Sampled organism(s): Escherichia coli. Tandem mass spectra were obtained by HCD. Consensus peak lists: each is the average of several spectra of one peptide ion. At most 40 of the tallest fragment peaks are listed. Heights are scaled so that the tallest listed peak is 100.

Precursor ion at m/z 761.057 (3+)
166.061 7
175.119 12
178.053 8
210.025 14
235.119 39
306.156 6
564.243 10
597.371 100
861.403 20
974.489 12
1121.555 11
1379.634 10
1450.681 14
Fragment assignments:
175.119: y1 +R
861.403: y7
974.489: y8 +L
1121.555: y9 +F
1379.634: y11 +EE
1450.681: y12 +A
597.371: b5
235.119: internal PH
306.156: internal PHA
564.243: internal PHAEE
Candidate: IVRIDPHAEEFLSNEQVER
Certainty: 90%
Formula: C99H157N29O33
Calculated monoisotopic mass: 2280.1499 Da
Explained intensity: 89%
Protein match: Diguanylate cyclase DosC (dosC, P0AA89)
Protein positions: 45-63
Residues whose order the peaks leave open: I1-D5, P6-H7, S13-E18